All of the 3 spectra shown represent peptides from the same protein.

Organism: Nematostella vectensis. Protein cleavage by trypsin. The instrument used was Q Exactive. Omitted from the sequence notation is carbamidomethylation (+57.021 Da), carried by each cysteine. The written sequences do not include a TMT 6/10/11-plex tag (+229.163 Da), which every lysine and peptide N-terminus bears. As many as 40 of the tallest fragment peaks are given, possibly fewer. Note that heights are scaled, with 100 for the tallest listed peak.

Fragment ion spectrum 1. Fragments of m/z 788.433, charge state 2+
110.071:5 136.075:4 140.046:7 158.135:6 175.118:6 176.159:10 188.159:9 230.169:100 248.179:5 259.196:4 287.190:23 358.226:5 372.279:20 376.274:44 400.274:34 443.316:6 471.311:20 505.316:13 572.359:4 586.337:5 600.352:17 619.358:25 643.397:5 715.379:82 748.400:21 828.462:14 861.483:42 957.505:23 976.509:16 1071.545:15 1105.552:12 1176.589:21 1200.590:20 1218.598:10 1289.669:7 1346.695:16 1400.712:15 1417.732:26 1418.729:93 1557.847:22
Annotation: y1 +K at 376.274 | y2 +E at 505.316 | y3 +N at 619.358 | y4 +E at 748.400 | y5 +I at 861.483 | y6 +D at 976.509 | y7 +E at 1105.552 | y8 +A at 1176.589 | y9 +L at 1289.669 | b1 +G at 287.190 | b2 +L at 400.274 | b3 +A at 471.311 | b4 +E at 600.352 | b5 +D at 715.379 | b6 +I at 828.462 | b7 +E at 957.505 | b8 +N at 1071.545 | b9 +E at 1200.590 | a1 at 259.196 | a2 at 372.279 | a3 at 443.316 | a4 at 572.359 | intact tag at 230.169
Leading candidate: GLAEDIENEK
Probability: 0.99

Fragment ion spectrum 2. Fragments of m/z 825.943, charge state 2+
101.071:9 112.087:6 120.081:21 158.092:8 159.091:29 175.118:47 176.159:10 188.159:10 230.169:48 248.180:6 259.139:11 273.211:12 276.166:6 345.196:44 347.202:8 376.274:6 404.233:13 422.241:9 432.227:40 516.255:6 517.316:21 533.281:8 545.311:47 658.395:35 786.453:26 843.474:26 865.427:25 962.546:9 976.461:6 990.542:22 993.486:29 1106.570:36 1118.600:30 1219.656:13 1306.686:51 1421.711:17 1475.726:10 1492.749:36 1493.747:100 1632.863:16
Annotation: y1 +R at 175.118 | y2 +T at 276.166 | y3 +A at 347.202 | y4 +W at 533.281 | y7 +GFQ at 865.427 | y8 +Q at 993.486 | y9 +I at 1106.570 | y10 +I at 1219.656 | y11 +S at 1306.686 | b1 +D at 345.196 | b2 +S at 432.227 | b3 +I at 545.311 | b4 +I at 658.395 | b5 +Q at 786.453 | b6 +G at 843.474 | b7 +F at 990.542 | b8 +Q at 1118.600 | y1-NH3 at 158.092 | y2-NH3 at 259.139 | y4-NH3 at 516.255 | y8-NH3 at 976.461 | a2 at 404.233 | a3 at 517.316 | a7 at 962.546 | imm(Q) at 101.071 | imm(R-NH3) at 112.087 | imm(F) at 120.081 | imm(W) at 159.091 | intact tag at 230.169
Leading candidate: DSIIQGFQWATR
Probability: 0.99

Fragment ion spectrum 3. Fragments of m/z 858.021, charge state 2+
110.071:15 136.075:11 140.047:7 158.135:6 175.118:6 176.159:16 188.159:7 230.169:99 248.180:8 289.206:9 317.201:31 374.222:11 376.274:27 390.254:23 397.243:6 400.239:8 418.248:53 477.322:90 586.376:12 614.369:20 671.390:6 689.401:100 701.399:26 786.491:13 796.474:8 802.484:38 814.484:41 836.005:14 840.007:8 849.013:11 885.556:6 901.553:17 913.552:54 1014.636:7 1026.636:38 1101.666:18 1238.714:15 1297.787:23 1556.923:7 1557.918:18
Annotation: y1 +K at 376.274 | y2 +T at 477.322 | y4 +PD at 689.401 | y5 +L at 802.484 | y6 +V at 901.553 | y7 +L at 1014.636 | y8 +S at 1101.666 | y10 +PV at 1297.787 | b1 +S at 317.201 | b2 +T at 418.248 | b4 +PV at 614.369 | b5 +S at 701.399 | b6 +L at 814.484 | b7 +V at 913.552 | b8 +L at 1026.636 | b10 +PD at 1238.714 | y4-H2O at 671.390 | b2-H2O at 400.239 | b6-H2O at 796.474 | a1 at 289.206 | a2 at 390.254 | a4 at 586.376 | a6 at 786.491 | a7 at 885.556 | parent-H2O^2 at 849.013 | int. PVSL at 397.243 | intact tag at 230.169
Leading candidate: STPVSLVLPDTK
Probability: 0.99

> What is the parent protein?
116 kDa U5 small nuclear ribonucleoprotein component (NEMVEDRAFT_v1g189775, A7SGZ8).

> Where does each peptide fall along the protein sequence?
STPVSLVLPDTK (184-195), GLAEDIENEK (698-707), DSIIQGFQWATR (767-778).

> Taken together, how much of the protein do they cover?
3%, that is 34 of 975 residues.